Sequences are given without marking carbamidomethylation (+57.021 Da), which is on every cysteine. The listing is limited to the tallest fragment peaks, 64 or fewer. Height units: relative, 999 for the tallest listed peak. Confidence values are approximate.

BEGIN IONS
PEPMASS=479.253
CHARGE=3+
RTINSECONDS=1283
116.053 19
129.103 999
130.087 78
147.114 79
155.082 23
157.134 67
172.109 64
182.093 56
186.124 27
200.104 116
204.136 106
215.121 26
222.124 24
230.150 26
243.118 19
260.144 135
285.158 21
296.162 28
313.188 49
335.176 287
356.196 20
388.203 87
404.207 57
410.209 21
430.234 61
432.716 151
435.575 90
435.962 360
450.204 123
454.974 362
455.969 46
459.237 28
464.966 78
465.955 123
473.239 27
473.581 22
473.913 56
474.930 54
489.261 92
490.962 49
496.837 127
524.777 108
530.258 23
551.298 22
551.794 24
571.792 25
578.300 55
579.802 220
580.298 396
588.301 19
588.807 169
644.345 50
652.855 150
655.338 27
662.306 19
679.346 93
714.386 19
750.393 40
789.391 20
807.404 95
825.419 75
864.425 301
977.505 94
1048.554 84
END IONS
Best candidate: MKQALGGATKDMGK (very high)
Molecular formula: C59H106N18O19S2 | Explained intensity: 71% | Cleavages seen: 13 of 13 | Precursor neutral mass: 1434.737 Da | Residues the ladder does not order: none
Peak assignments:
129.103	y1-H2O
580.298	y12-NH3(2+)
864.425	y9
335.176	y3
579.802	y12-H2O(2+)
588.807	y12(2+)
432.716	y9(2+)
652.855	y13(2+)
260.144	b2
450.204	y4
200.104	internal QA
524.777	y11(2+)
204.136	y2
807.404	y8
977.505	y10
679.346	y6
489.261	y10(2+)
435.575	y13(3+)
388.203	b3
1048.554	y11
147.114	y1
130.087	y1-NH3
172.109	internal QA-CO
404.207	y8(2+)
578.300	y5
644.345	y13-NH3(2+)
313.188	internal QAL
750.393	y7
459.237	b4
186.124	y2-H2O
230.150	internal TK
473.581	p-NH3(3+)
551.298	b11(2+)
789.391	y8-H2O
243.118	b2-NH3

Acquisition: Sample from Homo sapiens. Frag. method: HCD.